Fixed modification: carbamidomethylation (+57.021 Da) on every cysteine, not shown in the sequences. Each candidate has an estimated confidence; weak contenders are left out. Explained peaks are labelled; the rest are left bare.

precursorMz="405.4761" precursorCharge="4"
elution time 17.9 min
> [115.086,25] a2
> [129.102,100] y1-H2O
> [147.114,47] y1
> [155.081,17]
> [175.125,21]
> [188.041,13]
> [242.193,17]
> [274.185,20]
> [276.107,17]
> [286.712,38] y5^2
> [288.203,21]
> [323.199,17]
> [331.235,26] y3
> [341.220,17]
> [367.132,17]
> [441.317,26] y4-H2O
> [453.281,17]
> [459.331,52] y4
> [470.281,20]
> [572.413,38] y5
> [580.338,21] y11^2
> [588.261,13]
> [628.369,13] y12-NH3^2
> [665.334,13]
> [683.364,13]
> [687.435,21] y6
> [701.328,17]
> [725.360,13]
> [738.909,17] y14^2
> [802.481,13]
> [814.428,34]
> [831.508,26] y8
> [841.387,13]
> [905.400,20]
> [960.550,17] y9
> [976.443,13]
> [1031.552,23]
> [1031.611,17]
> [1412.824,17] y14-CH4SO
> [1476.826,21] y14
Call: AAGM[+15.9949]LKAEGSDIKLAK
Est. probability: 99%
PTMs: oxidation on M4
Molecular formula: C69H123N19O23S
Calculated monoisotopic mass: 1617.8760 Da
Explained intensity: 55%
Backbone bonds with an ion: 9 of 15
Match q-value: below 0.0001
Observed mass: 1617.875 Da
Order taken from the database: G3-L5, K6-A7, G9-S10, L14-A15

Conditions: The sample was prepared from Cyprinus carpio. Conditions of this sample: material: skin mucus; treatment: non-exposed control; group: non-exposed control. Digestion protease: trypsin. The experiment used TripleTOF 5600 as its mass spectrometer.